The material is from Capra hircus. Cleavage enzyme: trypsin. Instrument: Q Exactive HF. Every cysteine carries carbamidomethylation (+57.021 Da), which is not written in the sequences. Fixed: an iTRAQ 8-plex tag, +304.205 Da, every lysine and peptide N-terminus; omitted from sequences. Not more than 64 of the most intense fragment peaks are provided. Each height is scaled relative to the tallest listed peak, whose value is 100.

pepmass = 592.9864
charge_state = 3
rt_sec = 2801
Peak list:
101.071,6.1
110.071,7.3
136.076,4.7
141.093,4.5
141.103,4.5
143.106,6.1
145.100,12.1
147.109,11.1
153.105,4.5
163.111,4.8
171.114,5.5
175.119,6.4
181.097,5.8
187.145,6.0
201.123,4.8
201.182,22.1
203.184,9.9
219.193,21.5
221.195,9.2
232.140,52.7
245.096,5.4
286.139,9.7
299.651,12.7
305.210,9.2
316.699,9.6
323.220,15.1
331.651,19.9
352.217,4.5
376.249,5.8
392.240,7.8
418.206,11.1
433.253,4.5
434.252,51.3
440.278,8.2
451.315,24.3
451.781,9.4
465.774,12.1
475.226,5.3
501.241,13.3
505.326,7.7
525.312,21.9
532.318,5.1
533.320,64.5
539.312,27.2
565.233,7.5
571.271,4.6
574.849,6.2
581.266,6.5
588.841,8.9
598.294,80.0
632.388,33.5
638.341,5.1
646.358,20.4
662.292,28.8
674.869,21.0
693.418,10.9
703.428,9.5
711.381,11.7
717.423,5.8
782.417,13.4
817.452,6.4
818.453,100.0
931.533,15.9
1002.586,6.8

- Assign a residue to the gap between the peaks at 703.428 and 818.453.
  The observed gap, 115.025, agrees with the residue mass of aspartate (D), 115.027.

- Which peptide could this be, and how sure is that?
  #1 EVVADLALPM[+15.9949]ADGR (99%)

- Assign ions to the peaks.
    175.12 y(1)+
  232.14 y(2)+
  418.21 y(4)+
  565.23 y(5)+
  662.29 y(6)+
  331.65 y(6)++
  434.25 b(1)+
  533.32 b(2)+
  632.39 b(3)+
  703.43 b(4)+
  818.45 b(5)+
  931.53 b(6)+
  1002.59 b(7)+
  501.24 y(5)-CH4SO+
  598.29 y(6)-CH4SO+
  299.65 y(6)-CH4SO++
  711.38 y(7)-CH4SO+
  782.42 y(8)-CH4SO+
  505.33 a(2)+
  171.11 int. VA
  245.10 int. PM[+15.9949]
  286.14 int. VAD
  305.21 tag ion

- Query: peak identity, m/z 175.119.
  That peak, m/z 175.119, is y(1)+: the last residue (R), charge 1+.

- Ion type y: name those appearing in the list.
  y1, y2, y4, y5 and y6.

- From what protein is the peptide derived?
  Prostacyclin synthase (A0A8C2SJ01), residues 473 to 486 (other genes whose proteins hold it: 6).